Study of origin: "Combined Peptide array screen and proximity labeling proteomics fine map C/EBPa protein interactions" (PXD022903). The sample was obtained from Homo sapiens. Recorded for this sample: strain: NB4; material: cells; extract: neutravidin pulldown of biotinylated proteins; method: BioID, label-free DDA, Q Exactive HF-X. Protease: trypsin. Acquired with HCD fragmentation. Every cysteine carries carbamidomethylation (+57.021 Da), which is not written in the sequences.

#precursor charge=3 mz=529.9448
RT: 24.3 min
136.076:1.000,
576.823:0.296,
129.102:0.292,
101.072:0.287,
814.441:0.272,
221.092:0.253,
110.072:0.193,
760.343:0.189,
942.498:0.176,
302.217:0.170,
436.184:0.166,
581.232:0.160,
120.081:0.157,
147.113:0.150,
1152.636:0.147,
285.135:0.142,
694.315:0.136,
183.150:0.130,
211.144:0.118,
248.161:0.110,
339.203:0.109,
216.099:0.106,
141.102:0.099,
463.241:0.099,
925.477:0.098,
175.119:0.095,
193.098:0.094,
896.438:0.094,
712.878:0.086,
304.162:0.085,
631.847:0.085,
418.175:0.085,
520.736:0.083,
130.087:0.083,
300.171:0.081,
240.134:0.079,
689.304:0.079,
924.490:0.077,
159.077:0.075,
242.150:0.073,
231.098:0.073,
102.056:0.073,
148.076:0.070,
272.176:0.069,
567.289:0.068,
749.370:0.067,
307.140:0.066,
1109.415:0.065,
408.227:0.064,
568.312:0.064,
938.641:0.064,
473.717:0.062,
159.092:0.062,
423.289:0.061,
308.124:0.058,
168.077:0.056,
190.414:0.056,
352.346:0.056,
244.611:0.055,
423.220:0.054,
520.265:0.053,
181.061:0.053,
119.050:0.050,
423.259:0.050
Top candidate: YGSQPLQSTQHITK
P(correct): 0.99
Mods: none
Theoretical neutral mass: 1586.8053 Da
Backbone bonds with an ion: 8 of 13
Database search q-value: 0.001
Source protein: Retroelement silencing factor 1 (RESF1, Q9HCM1)
Location: 286-299
Stretches of unproven order: P5-L6, S8-I12
Matched peaks:
101.072: Imm-Q
110.072: Imm-H
129.102: y1-H2O
130.087: y1-NH3
136.076: Imm-Y
147.113: y1
183.150: internal PL-CO
193.098: a2
211.144: internal PL
216.099: internal SQ
221.092: b2
242.150: internal LQ
248.161: y2
308.124: b3
339.203: internal QPL
418.175: b4-H2O
436.184: b4
463.241: y8-NH3++
568.312: y10-NH3++
576.823: y10++
631.847: y11-H2O++
712.878: y13++
814.441: y7
924.490: y8-H2O
925.477: y8-NH3
942.498: y8
1152.636: y10
Likely co-fragmented peptide: HQEGEIFDTEKEK (3+), giving b5 581.232, b6 694.315, y6 749.370, y7 896.438